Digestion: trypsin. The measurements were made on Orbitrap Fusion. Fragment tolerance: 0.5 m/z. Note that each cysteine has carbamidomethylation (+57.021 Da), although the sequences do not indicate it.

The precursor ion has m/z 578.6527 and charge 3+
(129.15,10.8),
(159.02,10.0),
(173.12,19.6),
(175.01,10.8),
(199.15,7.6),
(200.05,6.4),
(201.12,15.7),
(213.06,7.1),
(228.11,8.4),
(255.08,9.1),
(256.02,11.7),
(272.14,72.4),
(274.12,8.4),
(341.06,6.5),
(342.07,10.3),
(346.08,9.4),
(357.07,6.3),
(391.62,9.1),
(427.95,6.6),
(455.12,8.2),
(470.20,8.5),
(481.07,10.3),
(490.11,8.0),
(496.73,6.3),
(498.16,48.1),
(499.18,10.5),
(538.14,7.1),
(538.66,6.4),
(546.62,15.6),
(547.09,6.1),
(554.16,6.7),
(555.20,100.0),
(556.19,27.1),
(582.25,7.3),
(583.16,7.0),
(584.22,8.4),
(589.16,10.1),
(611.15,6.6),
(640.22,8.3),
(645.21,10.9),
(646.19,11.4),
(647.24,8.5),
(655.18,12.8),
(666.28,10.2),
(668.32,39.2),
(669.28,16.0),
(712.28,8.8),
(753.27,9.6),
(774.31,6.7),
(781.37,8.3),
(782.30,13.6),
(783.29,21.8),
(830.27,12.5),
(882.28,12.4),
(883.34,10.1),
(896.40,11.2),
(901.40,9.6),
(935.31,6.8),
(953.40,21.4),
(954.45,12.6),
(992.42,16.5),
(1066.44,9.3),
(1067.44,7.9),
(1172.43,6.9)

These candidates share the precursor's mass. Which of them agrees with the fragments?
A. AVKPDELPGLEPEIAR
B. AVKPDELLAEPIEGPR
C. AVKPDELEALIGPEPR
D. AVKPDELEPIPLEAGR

C: AVKPDELEALIGPEPR. Series b and y, matched ions: 5 for A, 9 for B, 15 for C and 8 for D.

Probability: 0.99
Fragment annotation: [(175.01, "y1"), (201.12, "y3^2+"), (255.08, "y2-NH3"), (256.02, "b5^2+"), (272.14, "y2"), (498.16, "y4"), (499.18, "y4 M+1"), (538.14, "y5-NH3"), (538.66, "y10-H2O^2+"), (555.20, "y5"), (556.19, "y5 M+1"), (640.22, "b6"), (668.32, "y6"), (669.28, "y6 M+1"), (753.27, "b7"), (781.37, "y7"), (782.30, "y14^2+"), (882.28, "b8"), (935.31, "b9-H2O"), (953.40, "b9"), (954.45, "b9 M+1"), (1066.44, "b10"), (1067.44, "b10 M+1")]